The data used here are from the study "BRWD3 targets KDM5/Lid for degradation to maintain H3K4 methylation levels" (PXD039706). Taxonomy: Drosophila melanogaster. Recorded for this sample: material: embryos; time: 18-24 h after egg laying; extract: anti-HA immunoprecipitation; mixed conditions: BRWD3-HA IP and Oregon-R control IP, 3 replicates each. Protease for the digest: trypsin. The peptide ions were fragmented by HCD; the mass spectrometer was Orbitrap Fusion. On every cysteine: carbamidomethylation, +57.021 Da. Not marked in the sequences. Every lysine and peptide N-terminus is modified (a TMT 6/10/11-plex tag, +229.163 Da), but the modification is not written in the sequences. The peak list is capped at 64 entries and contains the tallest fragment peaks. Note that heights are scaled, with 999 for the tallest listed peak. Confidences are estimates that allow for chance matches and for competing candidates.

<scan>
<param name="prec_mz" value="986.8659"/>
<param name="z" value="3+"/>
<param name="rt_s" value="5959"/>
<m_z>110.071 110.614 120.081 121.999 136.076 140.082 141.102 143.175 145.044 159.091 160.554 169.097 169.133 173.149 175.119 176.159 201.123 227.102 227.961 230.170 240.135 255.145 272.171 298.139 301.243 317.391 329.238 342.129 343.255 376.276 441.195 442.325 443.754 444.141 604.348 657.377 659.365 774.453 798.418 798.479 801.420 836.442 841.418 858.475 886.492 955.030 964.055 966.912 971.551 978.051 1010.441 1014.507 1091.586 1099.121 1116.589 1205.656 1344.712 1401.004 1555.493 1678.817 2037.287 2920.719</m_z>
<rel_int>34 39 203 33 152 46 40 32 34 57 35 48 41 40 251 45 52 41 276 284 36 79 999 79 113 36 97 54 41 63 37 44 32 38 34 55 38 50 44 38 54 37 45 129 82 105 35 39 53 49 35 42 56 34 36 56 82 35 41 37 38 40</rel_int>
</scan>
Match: VLGTEELYAYLDKYNIDLDPR (probable, 90%)
Mods: only the fixed ones
Precursor error: -1.1 ppm
Explained intensity: 46%
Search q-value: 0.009
Species: Drosophila melanogaster
Observed mass: 2957.576 Da
Stretches of unproven order: G3-E6, Y8-A9, Y10-D19
Marked peaks: 175.119 y1; 272.171 y2; 329.238 b1; 442.325 b2; 858.475 b6; 971.551 b7; 1205.656 b9; 255.145 y2-NH3; 301.243 a1; 441.195 internal-DLDP; 136.076 Y immonium; 230.170 whole tag